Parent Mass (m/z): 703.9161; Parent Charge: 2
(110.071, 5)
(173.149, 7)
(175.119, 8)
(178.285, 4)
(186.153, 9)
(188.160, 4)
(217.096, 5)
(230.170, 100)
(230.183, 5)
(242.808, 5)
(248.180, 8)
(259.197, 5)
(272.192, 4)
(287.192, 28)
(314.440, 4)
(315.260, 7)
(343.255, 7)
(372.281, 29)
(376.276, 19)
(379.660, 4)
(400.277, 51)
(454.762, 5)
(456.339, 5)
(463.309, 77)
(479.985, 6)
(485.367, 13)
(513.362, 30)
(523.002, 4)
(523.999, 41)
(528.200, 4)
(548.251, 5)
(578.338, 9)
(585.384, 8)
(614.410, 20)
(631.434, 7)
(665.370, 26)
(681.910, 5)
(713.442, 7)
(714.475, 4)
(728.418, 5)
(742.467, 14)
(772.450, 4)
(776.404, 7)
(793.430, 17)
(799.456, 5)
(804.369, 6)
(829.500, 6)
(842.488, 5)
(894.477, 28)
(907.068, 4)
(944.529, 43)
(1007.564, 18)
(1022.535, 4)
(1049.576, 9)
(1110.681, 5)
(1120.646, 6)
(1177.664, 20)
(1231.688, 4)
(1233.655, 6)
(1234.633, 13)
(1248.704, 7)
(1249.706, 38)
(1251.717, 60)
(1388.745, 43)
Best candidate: [TMT6plex]-GLLTQSDSK[TMT6plex] (high, 99%)
Molecular formula: C55[13C]8H109N13[15N]2O20
Calculated mass: 1405.8182 Da
Error: -0.4 ppm
Share of listed intensity explained: 57%
Bond coverage: 8 of 8
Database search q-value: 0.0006
Source protein: Myosin-9 (MYH9, Q258K2)
Protein positions: 1287-1295
Protein's organism: Canis lupus
Observed mass: 1405.818 Da
Specificity: one end was not made by the enzyme
Residues whose order the peaks leave open: none
Matched peaks: 376.276 = y1 +K[TMT6plex]; 463.309 = y2 +S; 578.338 = y3 +D; 665.370 = y4 +S; 793.430 = y5 +Q; 894.477 = y6 +T; 1007.564 = y7 +L; 1120.646 = y8 +L; 287.192 = b1 +[TMT6plex]-G; 400.277 = b2 +L; 513.362 = b3 +L; 614.410 = b4 +T; 742.467 = b5 +Q; 829.500 = b6 +S; 944.529 = b7 +D; 776.404 = y5-NH3; 259.197 = a1; 372.281 = a2; 485.367 = a3; 714.475 = a5; 230.170 = tag ion

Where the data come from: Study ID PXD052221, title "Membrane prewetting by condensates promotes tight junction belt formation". The biological material was derived from Canis lupus familiaris. Digestion of the proteins employed trypsin. Instrument: Orbitrap Fusion Lumos.